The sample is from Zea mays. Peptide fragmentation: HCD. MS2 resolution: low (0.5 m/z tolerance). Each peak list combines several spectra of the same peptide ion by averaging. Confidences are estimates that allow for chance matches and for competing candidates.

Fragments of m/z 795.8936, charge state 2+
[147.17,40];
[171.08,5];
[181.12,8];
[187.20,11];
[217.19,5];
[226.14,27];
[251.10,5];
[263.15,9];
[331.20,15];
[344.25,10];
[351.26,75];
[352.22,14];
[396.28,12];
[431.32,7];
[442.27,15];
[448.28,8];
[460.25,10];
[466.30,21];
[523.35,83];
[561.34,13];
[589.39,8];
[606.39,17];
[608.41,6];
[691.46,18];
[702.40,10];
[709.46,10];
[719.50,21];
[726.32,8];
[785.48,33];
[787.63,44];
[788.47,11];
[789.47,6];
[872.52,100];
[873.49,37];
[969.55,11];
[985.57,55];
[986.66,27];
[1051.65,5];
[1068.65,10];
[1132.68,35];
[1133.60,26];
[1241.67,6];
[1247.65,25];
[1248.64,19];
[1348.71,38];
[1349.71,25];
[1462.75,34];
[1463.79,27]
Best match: KNTDFISYVGDGFK
Chance of being right: 99%
Not ruled out: none
PTMs: none | Molecular formula: C73H107N17O23 | Calculated monoisotopic mass: 1589.7726 Da | Explained intensity: 83%
Annotated peaks: 147.17 = y1 | 351.26 = y3 | 466.30 = y4 | 523.35 = y5 | 785.48 = y7 | 872.52 = y8 | 985.57 = y9 | 1132.68 = y10 | 1247.65 = y11 | 1348.71 = y12 | 1462.75 = y13 | 344.25 = b3 | 606.39 = b5 | 719.50 = b6 | 969.55 = b8 | 1068.65 = b9 | 448.28 = y4-H2O | 226.14 = b2-NH3 | 442.27 = b4-NH3 | 589.39 = b5-NH3 | 702.40 = b6-NH3 | 1051.65 = b9-NH3 | 431.32 = a4 | 691.46 = a6 | 352.22 = y3 M+1 | 873.49 = y8 M+1 | 986.66 = y9 M+1 | 1133.60 = y10 M+1 | 1248.64 = y11 M+1 | 1349.71 = y12 M+1 | 1463.79 = y13 M+1